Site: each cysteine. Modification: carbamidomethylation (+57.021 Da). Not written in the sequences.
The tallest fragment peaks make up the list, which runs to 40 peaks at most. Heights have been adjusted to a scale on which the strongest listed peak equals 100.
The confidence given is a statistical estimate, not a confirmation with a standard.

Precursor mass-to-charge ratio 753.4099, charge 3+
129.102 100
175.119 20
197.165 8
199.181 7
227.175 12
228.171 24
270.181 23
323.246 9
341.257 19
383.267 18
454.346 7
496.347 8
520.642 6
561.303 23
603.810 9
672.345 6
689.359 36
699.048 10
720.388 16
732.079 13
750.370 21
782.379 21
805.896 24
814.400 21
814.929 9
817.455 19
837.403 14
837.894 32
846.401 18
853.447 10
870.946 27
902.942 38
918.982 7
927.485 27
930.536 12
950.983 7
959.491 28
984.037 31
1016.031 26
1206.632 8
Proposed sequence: VKLLIQNQDEM[Oxidation]LKQGTLDR
Confidence: almost certain
Mods: oxidation on M11
Calculated monoisotopic mass: 2257.2100 Da
Precursor error: -0.9 ppm
Bond coverage: 12 of 18
Source protein: ADP,ATP carrier protein 2 (PET9, P18239)
Residues: 47-65
Species: Saccharomyces cerevisiae
Peak identities:
175.119	y1
199.181	internal LL-CO
227.175	internal LL
228.171	b2
323.246	b3-H2O
341.257	b3
454.346	b4
561.303	y5
603.810	y10++
689.359	y6
720.388	y18+++
732.079	precursor-CH4SO+++
782.379	y13++
817.455	y7
837.403	y14-H2O++
837.894	y14-NH3++
846.401	y14++
870.946	y15-CH4SO++
902.942	y15++
927.485	y16-CH4SO++
930.536	y8
950.983	y16-NH3++
959.491	y16++
984.037	y17-CH4SO++
1016.031	y17++
1206.632	y10

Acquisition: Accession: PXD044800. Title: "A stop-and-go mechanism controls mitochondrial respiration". Sample source (organism): Saccharomyces cerevisiae. Conditions of this sample: material: mitochondria. Proteolysis was carried out with trypsin. The spectra were recorded on Orbitrap Exploris 480.